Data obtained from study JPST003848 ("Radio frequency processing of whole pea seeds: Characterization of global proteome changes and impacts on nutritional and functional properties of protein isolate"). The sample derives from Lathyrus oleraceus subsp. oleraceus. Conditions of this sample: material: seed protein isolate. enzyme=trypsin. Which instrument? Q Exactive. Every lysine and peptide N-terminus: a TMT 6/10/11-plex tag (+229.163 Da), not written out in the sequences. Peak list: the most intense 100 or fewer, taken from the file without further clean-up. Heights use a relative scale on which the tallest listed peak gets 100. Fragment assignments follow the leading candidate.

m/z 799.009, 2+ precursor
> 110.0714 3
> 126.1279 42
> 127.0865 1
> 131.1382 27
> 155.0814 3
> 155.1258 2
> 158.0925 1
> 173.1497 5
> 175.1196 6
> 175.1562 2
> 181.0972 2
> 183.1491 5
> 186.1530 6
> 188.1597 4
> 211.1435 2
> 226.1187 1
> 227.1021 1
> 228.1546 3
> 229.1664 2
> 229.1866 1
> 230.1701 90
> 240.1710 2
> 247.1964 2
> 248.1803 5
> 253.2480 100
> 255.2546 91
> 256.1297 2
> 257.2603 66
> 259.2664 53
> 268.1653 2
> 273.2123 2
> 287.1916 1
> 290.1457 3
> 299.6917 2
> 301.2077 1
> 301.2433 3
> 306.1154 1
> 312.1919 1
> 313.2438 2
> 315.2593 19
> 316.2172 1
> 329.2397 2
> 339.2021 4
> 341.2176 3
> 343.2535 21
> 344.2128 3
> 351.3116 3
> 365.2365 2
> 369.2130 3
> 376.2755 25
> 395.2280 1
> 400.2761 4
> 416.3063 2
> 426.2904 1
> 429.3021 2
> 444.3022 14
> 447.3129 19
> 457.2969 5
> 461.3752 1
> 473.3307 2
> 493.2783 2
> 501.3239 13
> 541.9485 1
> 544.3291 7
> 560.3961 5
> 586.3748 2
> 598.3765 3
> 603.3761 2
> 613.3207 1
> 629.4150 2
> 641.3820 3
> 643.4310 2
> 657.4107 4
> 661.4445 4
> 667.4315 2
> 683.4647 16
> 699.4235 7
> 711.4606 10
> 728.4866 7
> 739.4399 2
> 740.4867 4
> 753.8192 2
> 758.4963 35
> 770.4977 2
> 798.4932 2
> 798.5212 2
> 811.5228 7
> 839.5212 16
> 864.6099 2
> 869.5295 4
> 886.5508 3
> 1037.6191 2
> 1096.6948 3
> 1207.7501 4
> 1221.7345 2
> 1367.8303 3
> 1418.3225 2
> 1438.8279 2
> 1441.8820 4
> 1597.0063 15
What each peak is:
tag reporter	126.1279
tag reporter	131.1382
cleaved tag	230.1701
int(TGP)	256.1297
int(GPI)	268.1653
int(PTI)	312.1919
a1+	315.2593
int(PIQ)	339.2021
b1+	343.2535
int(TGPI)	369.2130
y1+	376.2755
a2+	416.3063
b2-H2O+	426.2904
y2-H2O+	429.3021
b2+	444.3022
y2+	447.3129
a3+	473.3307
b3+	501.3239
y3+	560.3961
b4+	598.3765
y4-H2O+	643.4310
y4+	661.4445
a5+	683.4647
b5+	711.4606
y5-H2O+	740.4867
y5+	758.4963
a6+	811.5228
b6+	839.5212
y6-NH3+	869.5295
y6+	886.5508
b8+	1037.6191
y8+	1096.6948
b10+	1221.7345
parent+	1597.0063
Peptide call: LTGPIQPTIAK, probability 0.99
Calculated mass: 1596.0016 Da
Matched intensity: 47%
Bonds covered: 10 of 10
Protein match: Leucine-rich repeat-containing N-terminal plant-type domain-containing protein (KIW84_032388, A0A9D5AYM3)
Organism: Pisum sativum
Measured neutral mass: 1596.003 Da
Residues whose order the peaks leave open: none